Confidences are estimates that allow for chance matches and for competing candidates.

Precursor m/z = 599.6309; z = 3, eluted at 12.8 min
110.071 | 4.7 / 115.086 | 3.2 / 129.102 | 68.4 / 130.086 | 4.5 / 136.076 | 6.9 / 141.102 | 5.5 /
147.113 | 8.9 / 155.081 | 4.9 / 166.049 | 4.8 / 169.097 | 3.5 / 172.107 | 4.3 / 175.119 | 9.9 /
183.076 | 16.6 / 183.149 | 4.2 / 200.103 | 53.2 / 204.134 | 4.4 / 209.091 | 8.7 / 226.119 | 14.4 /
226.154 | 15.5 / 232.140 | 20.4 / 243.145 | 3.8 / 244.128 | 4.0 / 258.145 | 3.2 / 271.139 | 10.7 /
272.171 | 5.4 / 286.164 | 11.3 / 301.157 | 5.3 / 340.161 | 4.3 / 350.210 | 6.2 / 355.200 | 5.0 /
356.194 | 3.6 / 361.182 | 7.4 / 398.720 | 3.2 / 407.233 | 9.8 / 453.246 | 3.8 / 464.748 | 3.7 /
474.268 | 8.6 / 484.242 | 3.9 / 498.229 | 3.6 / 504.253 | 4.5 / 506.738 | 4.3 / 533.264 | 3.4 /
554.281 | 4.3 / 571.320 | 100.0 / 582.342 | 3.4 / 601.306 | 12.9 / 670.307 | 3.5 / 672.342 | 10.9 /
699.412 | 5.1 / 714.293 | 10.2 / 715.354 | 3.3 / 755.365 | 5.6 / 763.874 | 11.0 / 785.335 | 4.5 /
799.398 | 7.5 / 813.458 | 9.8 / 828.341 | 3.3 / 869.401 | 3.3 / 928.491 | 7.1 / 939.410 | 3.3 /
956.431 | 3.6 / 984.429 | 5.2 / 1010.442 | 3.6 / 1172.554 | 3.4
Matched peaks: 175.12 (y_1 +R), 504.25 (y_5), 601.31 (y_6 +P), 301.16 (y_6^2), 672.34 (y_7 +A), 506.74 (b_8^2), 110.07 (immonium H)
Interpretation: KSNIH(+57.02)C(+57.02)NTIAPNAGSR
ID confidence: speculative, 30%
Lower-ranked matches: other [fair, 70%]
Precursor neutral mass: 1795.871 Da

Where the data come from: Species sampled: Homo sapiens. Sample conditions: strain: HEK293T; material: cells; genotype: Flag empty vector; treatment: pull-down control (Flag empty vector); extract: anti-Flag immunoprecipitate. Digested with trypsin. Instrument = Q Exactive; fragmentation = HCD.